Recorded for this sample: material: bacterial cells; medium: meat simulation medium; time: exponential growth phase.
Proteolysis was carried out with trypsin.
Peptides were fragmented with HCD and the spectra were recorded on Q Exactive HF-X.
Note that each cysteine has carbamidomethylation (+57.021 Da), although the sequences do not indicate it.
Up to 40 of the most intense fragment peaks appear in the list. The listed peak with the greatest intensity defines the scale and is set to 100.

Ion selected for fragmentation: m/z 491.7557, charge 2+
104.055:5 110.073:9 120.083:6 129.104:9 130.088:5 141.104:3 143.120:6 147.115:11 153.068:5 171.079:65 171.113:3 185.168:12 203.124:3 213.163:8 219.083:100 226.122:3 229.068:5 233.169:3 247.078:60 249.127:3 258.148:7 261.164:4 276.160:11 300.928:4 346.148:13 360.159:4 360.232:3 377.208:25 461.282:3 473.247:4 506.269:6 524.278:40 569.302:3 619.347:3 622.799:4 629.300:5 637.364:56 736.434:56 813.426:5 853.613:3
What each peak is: 147.115 = y1; 276.160 = y2; 377.208 = y3; 524.278 = y4; 637.364 = y5; 736.434 = y6; 247.078 = b2; 346.148 = b3; 129.104 = y1-H2O; 130.088 = y1-NH3; 258.148 = y2-H2O; 506.269 = y4-H2O; 229.068 = b2-H2O; 219.083 = a2; 185.168 = internal VI-CO; 213.163 = internal VI; 233.169 = internal IF-CO; 249.127 = internal FT; 261.164 = internal IF; 360.232 = internal VIF; 461.282 = internal VIFT; 104.055 = immonium M; 120.083 = immonium F
Top candidate: DMVIFTEK
Assignment confidence: 0.99
Modified residues: none
Calculated monoisotopic mass: 981.4841 Da
Matched intensity: 77%
Backbone bonds with an ion: 6 of 7
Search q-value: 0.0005
Precursor neutral mass: 981.497 Da
Residues the ladder does not order: D1-M2